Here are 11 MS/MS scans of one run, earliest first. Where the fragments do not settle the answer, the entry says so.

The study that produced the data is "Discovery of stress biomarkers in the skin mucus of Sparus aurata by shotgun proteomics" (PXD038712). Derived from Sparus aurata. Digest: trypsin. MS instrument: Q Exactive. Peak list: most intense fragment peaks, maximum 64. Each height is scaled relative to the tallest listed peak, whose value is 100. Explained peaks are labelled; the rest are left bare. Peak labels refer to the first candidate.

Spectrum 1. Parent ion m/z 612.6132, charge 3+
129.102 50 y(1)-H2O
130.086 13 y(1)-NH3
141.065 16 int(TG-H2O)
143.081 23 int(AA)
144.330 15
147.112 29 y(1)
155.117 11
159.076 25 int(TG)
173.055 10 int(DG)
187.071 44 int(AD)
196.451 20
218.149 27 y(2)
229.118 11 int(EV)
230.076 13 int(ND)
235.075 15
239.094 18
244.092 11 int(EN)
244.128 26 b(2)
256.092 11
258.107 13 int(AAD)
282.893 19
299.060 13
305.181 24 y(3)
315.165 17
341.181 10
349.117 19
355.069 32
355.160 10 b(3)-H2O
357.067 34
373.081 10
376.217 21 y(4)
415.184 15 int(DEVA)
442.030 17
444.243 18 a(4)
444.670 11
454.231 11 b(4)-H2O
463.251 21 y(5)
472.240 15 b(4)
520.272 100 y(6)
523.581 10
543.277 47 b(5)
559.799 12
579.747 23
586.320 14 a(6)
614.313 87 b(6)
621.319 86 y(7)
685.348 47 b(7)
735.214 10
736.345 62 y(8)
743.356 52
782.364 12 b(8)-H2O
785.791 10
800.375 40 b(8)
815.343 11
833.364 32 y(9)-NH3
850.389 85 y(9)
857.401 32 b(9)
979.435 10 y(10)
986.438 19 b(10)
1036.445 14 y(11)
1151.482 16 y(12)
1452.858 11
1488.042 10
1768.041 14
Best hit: KDEVAAADGENDTGSASAK, 99%
Modifications: none
Precursor mass error: -0.2 ppm
Neutral mass: 1834.818 Da

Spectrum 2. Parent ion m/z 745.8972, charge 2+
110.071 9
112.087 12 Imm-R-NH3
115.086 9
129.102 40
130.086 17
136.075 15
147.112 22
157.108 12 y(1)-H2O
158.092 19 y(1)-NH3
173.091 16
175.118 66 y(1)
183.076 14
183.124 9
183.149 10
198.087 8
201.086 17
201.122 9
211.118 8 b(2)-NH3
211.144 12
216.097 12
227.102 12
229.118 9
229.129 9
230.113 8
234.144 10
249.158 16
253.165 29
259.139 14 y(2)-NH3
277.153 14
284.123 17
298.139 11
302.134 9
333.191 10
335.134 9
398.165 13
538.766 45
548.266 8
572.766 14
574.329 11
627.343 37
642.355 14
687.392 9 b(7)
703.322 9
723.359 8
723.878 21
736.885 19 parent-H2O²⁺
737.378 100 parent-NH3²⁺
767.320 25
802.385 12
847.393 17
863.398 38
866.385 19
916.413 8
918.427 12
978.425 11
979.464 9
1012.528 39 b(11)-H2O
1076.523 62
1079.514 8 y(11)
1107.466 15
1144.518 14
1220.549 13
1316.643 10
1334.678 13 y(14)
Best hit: RALAAGFGTNANATR, 90%
Modifications: none
Precursor mass error: +3.3 ppm
Neutral mass: 1489.780 Da

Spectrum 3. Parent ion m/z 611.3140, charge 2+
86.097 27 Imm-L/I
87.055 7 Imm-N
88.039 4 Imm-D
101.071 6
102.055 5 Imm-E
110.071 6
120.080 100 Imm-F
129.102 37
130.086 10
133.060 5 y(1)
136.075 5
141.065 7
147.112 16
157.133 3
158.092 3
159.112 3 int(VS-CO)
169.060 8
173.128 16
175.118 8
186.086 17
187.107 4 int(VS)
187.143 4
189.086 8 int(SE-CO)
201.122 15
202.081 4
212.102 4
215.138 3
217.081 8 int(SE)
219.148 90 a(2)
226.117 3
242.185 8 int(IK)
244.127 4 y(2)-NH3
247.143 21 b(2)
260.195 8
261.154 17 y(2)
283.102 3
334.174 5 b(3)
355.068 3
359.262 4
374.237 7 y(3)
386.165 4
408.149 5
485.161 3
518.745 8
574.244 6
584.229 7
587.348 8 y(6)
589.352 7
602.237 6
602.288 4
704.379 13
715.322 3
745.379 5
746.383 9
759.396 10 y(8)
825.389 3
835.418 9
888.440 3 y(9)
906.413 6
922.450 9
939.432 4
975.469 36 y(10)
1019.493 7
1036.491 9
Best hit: FVSEGDGGVIKN, 90%
Modifications: none
Precursor mass error: +8.0 ppm
Neutral mass: 1220.613 Da

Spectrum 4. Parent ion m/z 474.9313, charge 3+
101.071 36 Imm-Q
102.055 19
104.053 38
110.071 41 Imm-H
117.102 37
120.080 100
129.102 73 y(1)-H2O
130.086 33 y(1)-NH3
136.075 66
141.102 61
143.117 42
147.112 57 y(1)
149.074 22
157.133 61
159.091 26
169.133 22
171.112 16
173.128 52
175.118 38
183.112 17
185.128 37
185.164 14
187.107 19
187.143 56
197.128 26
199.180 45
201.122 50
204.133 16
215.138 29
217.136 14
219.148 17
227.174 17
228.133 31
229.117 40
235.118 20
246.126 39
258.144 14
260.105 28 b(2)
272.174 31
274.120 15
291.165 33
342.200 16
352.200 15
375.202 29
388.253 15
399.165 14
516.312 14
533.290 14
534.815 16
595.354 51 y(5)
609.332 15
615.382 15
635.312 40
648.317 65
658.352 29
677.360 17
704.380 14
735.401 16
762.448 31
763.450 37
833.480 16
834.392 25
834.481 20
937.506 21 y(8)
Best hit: VC[+57.0215]LLDVQPHTIK, 90%
Modifications: carbamidomethylation on C2
Precursor mass error: +1.4 ppm
Neutral mass: 1421.772 Da

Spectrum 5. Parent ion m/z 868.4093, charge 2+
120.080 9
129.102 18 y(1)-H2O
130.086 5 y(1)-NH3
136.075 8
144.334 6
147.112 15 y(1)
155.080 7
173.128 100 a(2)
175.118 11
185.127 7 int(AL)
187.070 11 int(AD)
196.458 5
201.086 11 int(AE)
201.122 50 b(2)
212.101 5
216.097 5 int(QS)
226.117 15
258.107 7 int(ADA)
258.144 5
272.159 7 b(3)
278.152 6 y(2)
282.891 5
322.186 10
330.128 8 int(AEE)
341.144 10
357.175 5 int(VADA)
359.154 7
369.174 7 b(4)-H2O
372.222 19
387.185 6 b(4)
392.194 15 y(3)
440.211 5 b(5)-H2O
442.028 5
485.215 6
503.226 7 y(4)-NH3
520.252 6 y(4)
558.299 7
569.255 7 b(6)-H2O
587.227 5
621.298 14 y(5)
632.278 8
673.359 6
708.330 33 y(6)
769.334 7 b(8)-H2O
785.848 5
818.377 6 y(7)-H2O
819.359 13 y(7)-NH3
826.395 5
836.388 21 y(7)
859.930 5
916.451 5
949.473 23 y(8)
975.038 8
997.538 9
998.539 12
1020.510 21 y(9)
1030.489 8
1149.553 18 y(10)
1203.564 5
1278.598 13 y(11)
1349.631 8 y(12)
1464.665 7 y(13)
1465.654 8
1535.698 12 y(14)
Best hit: TVADAEEALQSTQNMK, 99%
Modifications: none
Precursor mass error: -3.1 ppm
Neutral mass: 1734.804 Da

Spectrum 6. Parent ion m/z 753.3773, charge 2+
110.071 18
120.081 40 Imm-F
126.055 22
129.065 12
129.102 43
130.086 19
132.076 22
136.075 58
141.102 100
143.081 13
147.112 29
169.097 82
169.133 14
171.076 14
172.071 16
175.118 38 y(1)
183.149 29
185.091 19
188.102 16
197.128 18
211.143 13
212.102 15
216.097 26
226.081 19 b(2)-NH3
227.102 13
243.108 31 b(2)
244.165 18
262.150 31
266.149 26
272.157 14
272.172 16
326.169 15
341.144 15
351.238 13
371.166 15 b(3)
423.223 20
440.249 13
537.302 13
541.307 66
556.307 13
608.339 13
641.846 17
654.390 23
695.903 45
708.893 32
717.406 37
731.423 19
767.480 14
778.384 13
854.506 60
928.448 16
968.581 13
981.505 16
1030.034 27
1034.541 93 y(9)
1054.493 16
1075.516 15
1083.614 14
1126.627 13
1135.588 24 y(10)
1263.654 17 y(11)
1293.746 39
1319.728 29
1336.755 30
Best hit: NQQTPSAMVFLNR, 90%
Modifications: none
Precursor mass error: -3.7 ppm
Neutral mass: 1504.740 Da

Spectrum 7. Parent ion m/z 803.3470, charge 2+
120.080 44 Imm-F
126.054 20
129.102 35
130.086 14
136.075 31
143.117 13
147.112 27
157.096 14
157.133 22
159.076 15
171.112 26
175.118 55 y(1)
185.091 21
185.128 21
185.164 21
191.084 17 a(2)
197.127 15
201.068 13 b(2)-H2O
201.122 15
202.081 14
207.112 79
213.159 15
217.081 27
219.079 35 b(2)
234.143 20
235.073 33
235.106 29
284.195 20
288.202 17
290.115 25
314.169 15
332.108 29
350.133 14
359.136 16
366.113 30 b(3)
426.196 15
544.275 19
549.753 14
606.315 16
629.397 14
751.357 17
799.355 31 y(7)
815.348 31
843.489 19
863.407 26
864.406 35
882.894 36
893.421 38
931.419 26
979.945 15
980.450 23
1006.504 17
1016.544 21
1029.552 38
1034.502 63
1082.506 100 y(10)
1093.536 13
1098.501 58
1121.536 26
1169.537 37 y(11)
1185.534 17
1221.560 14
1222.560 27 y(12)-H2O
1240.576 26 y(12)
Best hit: MSM[+15.9949]ASPSVGSMFMAR, 50% / MSMASPSVGSM[+15.9949]FMAR, 15% / MSMASPSVGSMFM[+15.9949]AR, 15% / M[+15.9949]SMASPSVGSMFMAR, 10%
Same sequence; the site is what is uncertain.
Neutral mass: 1604.679 Da

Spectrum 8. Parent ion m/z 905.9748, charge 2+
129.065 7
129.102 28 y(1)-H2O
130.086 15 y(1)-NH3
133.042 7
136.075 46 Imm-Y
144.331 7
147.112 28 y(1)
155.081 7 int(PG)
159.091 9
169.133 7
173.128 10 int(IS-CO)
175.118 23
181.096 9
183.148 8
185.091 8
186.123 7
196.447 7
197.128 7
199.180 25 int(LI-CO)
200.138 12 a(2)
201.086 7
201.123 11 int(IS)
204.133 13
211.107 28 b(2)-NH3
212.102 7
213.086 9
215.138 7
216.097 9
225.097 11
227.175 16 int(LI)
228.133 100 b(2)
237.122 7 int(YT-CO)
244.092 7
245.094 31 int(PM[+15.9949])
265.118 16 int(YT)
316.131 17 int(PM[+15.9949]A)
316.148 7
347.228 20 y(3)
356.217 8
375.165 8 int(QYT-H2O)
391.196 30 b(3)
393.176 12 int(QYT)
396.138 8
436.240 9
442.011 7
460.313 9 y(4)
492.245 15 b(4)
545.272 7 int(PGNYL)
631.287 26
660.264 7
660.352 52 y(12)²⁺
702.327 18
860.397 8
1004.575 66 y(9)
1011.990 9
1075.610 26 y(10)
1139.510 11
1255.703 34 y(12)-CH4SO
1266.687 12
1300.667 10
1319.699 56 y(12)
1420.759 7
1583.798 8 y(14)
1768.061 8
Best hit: VQYTPM[+15.9949]APGNYLISIK, 99%
Modifications: oxidation on M6
Precursor mass error: +0.8 ppm
Neutral mass: 1809.935 Da

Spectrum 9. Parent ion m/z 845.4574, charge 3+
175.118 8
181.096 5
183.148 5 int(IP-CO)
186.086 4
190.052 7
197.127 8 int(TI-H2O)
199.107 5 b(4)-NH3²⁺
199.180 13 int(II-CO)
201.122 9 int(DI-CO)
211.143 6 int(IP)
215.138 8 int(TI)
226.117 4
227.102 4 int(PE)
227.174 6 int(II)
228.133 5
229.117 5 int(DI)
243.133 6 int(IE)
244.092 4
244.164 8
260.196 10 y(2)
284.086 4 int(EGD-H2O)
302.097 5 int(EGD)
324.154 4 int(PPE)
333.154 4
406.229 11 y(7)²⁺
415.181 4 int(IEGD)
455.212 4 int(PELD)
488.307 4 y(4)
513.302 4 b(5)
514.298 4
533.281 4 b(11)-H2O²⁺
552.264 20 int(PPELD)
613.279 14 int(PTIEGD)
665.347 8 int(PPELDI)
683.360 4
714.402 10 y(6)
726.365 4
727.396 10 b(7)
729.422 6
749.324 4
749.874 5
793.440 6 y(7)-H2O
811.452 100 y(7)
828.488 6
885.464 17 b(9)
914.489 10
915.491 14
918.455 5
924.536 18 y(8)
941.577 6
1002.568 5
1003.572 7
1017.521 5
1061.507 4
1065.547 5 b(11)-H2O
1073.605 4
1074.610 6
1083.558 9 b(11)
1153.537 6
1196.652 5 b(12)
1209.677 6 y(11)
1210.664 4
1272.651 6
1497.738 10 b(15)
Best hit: LKGDVDVSAPTIEGDIIPPELDIK, 99%
Modifications: none
Precursor mass error: -0.9 ppm
Neutral mass: 2533.350 Da

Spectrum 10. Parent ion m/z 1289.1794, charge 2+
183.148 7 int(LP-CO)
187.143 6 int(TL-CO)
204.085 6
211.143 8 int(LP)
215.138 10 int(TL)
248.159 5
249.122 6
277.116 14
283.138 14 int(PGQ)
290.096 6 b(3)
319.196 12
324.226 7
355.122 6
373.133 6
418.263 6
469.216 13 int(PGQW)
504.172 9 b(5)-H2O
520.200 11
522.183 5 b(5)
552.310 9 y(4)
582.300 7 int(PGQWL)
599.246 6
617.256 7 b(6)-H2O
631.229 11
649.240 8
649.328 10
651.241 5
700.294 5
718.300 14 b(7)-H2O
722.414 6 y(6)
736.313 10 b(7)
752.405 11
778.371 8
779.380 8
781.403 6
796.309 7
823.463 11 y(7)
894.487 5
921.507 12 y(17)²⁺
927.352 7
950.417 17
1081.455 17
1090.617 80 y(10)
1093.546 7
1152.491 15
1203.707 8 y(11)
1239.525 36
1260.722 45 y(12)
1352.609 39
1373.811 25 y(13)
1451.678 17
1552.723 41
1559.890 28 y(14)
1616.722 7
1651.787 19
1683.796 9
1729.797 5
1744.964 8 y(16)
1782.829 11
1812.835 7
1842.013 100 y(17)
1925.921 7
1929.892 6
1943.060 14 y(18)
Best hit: SDSMTLTPGQWLGLPAVTAVTLYR, 90%
Modifications: none
Precursor mass error: +5.2 ppm
Neutral mass: 2576.344 Da
Further peaks fit a co-eluting peptide: ELGFSSNLLC[+57.0215]SSC[+57.0215]DLLGEFSLTK (2+, m/z 1289.11): y(2) 248.16, y(7) 781.40, y(8) 894.49, y(14) 1616.72, y(15) 1729.80

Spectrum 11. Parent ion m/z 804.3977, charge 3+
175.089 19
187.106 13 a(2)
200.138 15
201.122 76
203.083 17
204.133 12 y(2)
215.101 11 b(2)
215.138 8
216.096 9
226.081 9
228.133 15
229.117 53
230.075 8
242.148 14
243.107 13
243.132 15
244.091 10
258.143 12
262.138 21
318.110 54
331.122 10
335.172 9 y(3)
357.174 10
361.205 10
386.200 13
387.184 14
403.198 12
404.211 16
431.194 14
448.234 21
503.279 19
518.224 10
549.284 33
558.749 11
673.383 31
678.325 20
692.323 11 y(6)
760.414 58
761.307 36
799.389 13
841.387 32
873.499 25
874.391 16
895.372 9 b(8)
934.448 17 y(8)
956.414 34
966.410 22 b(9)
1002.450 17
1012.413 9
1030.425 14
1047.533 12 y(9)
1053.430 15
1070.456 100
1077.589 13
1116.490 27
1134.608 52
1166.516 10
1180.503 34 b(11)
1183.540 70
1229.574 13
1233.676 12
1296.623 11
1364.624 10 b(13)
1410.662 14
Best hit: DVDEGHLEAVDLALELEDLMGK, 90%
Modifications: none
Precursor mass error: +5.8 ppm
Neutral mass: 2410.171 Da
Further peaks fit a co-eluting peptide: MADLSQDLQNLLNDYETSVDK (3+, m/z 804.71): b(2) 203.08, y(2) 262.14, b(3) 318.11, y(3) 361.21, b(4) 431.19, y(4) 448.23, b(5) 518.22, y(5) 549.28, y(6) 678.33, b(7) 761.31, y(7) 841.39, b(8) 874.39, y(8) 956.41, b(9) 1002.45, y(9) 1070.46, b(10) 1116.49, y(10) 1183.54, b(11) 1229.57, y(11) 1296.62, y(12) 1410.66